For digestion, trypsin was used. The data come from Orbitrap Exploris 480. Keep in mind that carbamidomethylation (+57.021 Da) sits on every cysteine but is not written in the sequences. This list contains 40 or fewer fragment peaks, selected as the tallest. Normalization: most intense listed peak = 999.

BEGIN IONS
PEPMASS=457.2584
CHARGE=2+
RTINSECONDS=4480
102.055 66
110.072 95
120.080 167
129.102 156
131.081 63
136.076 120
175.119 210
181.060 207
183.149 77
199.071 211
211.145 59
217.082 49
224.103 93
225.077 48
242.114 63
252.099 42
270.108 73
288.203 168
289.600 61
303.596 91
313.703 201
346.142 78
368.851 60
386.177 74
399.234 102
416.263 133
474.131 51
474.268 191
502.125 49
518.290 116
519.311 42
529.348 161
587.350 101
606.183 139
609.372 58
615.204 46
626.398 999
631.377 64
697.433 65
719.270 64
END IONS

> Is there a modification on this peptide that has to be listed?
Yes. Present: acetylation on the N-terminus.

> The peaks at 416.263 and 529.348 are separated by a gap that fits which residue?
With a residue mass of 113.084, leucine or isoleucine (L/I) matches the gap of 113.085.

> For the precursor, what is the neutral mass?
Neutral mass: 912.502 Da; formula: (m/z − 1.00728) × 2.

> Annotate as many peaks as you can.
175.119: y1 +R
416.263: y3 +LQ
529.348: y4 +L
626.398: y5 +P
313.703: y5++
697.433: y6 +A
217.082: b2 +(+42.01)-SS
399.234: y3-NH3
609.372: y5-NH3
199.071: b2-H2O
270.108: b3-H2O
102.055: a1
183.149: internal PL-CO
211.145: internal PL

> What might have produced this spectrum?
(+42.01)-SSAPLLQR (prob. 98%)